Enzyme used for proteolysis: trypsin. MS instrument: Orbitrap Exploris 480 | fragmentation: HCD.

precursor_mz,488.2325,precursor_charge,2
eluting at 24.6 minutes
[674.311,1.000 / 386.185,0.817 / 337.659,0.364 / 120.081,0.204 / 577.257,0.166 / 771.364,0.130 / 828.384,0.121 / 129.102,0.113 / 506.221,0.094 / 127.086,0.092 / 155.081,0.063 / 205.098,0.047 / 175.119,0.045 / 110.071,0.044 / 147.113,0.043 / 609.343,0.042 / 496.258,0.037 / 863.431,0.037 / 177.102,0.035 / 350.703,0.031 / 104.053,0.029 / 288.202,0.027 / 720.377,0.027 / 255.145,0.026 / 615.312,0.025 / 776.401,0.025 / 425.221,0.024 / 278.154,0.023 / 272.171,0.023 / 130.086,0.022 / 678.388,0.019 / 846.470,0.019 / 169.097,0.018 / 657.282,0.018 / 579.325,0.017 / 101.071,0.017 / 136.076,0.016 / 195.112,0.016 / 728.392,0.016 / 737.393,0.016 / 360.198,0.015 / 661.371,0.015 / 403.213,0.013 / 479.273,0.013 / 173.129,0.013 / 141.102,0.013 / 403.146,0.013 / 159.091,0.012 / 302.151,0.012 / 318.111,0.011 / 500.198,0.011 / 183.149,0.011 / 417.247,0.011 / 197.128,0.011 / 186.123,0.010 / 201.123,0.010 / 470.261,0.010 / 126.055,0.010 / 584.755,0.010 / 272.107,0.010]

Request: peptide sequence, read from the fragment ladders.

Neutral precursor mass: 974.450 Da, from m/z 488.2325 at charge 2+.

Here is the y series, read from the C-terminus and starting from water plus a proton (19.018):
y1 175.119: +156.101 = R
y2 272.171: +97.052 = P
y3 403.213: +131.042 = M
y4 506.221: +103.008 = C
y5 577.257: +71.036 = A
y6 674.311: +97.054 = P
y7 771.364: +97.053 = P
y8 828.384: +57.020 = G
Delta mass, final y ion to intact peptide (MH+): 147.07 = F

From a start of one proton (1.007), the b ions read from the N-terminal end:
b2 205.098: +204.091 = perhaps F + G (order unknown)
b3 302.151: +97.053 = P

Spectrum assigned to FGPPACMPR (calc. 974.447 Da).

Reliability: 0.99
Identified fragments: 175.119 y1, 272.171 y2, 403.213 y3, 506.221 y4, 577.257 y5, 674.311 y6, 337.659 y6++, 771.364 y7, 386.185 y7++, 828.384 y8, 205.098 b2, 302.151 b3, 255.145 y2-NH3, 657.282 y6-NH3, 177.102 a2, 127.086 internal GP-CO, 141.102 internal PA-CO, 155.081 internal GP, 169.097 internal PA, 195.112 internal PP, 272.107 internal PAC, 403.146 internal PACM, 500.198 internal PPACM, 104.053 immonium M, 120.081 immonium F
Probable co-eluting peptide: GKKDGELQLAFMK [z=3] - 147.113 y1, 186.123 b2, 278.154 y2, 425.221 y3, 496.258 y4, 609.343 y5, 615.312 b6, 728.392 b7